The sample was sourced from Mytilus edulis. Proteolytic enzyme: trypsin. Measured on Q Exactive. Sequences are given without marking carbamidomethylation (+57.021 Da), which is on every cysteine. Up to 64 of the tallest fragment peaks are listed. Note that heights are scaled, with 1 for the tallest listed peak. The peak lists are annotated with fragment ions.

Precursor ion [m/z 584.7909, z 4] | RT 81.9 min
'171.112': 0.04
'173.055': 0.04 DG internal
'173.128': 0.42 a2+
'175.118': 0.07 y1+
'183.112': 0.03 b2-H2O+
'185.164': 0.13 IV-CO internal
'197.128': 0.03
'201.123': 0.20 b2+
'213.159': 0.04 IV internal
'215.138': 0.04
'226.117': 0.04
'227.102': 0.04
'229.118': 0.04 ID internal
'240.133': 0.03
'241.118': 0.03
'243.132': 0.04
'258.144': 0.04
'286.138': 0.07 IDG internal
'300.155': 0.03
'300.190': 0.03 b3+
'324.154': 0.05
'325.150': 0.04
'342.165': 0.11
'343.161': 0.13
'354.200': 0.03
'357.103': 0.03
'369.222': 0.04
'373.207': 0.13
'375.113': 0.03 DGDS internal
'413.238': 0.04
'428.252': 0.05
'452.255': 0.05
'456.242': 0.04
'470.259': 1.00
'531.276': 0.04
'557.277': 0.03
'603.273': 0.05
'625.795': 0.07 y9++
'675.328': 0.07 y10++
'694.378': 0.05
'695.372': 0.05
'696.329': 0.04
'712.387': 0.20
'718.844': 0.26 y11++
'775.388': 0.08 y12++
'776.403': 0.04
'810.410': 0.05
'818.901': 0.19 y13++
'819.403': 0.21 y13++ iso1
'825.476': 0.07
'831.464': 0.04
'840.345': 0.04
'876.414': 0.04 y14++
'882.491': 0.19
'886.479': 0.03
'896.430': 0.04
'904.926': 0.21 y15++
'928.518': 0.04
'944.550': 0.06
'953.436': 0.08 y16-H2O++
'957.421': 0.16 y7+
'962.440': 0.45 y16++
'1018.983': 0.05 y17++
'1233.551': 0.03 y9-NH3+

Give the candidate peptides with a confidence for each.
SIVIDGDSISVHRPSFYCQR (0.99)